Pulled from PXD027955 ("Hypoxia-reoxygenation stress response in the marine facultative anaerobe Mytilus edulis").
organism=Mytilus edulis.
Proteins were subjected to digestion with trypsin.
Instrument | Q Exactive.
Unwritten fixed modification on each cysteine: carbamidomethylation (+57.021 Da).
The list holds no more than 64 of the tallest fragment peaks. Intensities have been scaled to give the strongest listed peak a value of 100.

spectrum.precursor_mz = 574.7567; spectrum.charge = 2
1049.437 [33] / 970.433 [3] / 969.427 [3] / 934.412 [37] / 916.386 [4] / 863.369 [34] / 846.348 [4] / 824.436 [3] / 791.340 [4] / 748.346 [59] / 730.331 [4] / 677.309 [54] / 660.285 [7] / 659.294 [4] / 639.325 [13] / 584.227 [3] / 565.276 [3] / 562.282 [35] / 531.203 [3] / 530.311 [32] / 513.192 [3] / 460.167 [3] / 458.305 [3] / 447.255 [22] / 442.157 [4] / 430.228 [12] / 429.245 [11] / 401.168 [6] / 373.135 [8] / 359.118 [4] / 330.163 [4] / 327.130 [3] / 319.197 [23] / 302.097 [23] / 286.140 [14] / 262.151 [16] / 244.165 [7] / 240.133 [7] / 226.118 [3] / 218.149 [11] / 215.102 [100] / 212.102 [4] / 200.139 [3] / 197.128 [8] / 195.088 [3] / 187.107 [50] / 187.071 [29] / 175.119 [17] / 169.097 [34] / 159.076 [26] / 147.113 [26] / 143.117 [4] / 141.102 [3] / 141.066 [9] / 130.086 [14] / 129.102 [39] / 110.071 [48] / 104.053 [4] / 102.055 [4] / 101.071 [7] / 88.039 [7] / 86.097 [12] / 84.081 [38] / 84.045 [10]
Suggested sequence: VDADAN(deam)DQTAK
Reliability: 0.99
PTMs: deamidation on N6; Backbone bonds with an ion: 10 of 10; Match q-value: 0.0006; Protein match: HSP90B (MEDL_30224, A0A8S3SEB5); Location: 364-374; Taxon: Mytilus edulis; Measured neutral mass: 1147.499 Da
Peak annotations: 84.05 = imm(Q-NH3), 84.08 = imm(K-NH3), 88.04 = imm(D), 101.07 = imm(Q), 129.10 = y1-H2O, 130.09 = y1-NH3, 147.11 = y1, 159.08 = internal-DA-CO, 187.07 = internal-DA, 187.11 = a2, 200.14 = y2-H2O, 215.10 = b2, 218.15 = y2, 286.14 = b3, 302.10 = internal-DAD, 319.20 = y3, 359.12 = internal-N(deam)DQ, 373.14 = internal-DADA, 401.17 = b4, 429.25 = y4-H2O, 430.23 = y4-NH3, 447.26 = y4, 460.17 = internal-N(deam)DQT, 562.28 = y5, 659.29 = y6-H2O, 660.29 = y6-NH3, 677.31 = y6, 730.33 = y7-H2O, 748.35 = y7, 846.35 = y8-NH3, 863.37 = y8, 934.41 = y9, 1049.44 = y10